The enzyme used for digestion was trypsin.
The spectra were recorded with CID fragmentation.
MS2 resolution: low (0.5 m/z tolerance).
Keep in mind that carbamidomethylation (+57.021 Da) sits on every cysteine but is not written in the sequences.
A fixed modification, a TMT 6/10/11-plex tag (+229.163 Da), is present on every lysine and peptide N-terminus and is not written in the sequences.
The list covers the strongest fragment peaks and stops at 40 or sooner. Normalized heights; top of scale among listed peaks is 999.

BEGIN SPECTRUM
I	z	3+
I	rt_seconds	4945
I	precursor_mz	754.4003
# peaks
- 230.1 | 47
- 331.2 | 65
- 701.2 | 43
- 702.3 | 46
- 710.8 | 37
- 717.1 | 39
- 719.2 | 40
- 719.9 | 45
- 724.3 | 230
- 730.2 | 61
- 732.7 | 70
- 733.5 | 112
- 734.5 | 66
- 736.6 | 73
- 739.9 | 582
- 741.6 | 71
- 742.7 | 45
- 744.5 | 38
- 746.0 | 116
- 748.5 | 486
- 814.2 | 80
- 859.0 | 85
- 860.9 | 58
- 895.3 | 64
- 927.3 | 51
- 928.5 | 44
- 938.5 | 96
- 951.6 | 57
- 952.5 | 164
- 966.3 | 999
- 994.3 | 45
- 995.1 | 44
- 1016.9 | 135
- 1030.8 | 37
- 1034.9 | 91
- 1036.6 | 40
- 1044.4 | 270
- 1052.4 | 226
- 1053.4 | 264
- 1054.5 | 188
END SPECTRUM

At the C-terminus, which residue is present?
R (arginine).

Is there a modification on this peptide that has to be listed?
No modification to report.

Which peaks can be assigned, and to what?
y11^2+ = 724.3, y13^2+ +CL = 860.9, y15^2+ +PL = 966.3, b1 +T = 331.2, b4 +PLC = 701.2, b12^2+ = 859.0, b13^2+ +W = 952.5, b15^2+ +PS = 1044.4, b10-H2O^2+ = 744.5, b15-H2O^2+ = 1034.9, parent-H2O^3+ = 748.5

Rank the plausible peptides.
TPLCLLYCVRPNWPSR
Match probability: 0.98

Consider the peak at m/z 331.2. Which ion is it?
That peak, m/z 331.2, is b1: the first residue (T), charge 1+.